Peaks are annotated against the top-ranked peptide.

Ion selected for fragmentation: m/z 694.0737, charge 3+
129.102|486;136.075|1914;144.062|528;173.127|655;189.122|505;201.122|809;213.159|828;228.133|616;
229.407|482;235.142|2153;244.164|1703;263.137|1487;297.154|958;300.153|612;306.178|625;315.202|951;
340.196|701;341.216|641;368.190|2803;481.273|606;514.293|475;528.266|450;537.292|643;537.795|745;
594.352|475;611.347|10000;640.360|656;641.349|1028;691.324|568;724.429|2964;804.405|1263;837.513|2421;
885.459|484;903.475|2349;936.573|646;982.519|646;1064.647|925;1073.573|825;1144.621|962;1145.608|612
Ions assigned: y2 244.164, y3 315.202, y6 514.293, y7 611.347, y7(2+) 306.178, y8 724.429, y9 837.513, y10 936.573, y12 1064.647, b2 263.137, b6 691.324, b7 804.405, b8 903.475, b10 1073.573, b11 1144.621, y1-H2O 129.102, b8-H2O 885.459, a2 235.142, internal VL 213.159, internal GAV 228.133, internal PGAA 297.154, internal ADL 300.153, internal VIGA 341.216, internal PGAAA 368.190, immonium Y 136.075
Candidate: YVLEADLVIGAVLIPGAAAPK (99%)
Error: +0.6 ppm
Cleavages seen: 13 of 20
Taxon: Vibrio cholerae
Observed mass: 2079.199 Da

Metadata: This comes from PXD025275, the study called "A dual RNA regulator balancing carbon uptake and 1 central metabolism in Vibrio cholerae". Sample from Vibrio cholerae O1 biovar El Tor str. N16961. Protease for the digest: trypsin. MS/MS on Q Exactive Plus, fragmentation by HCD.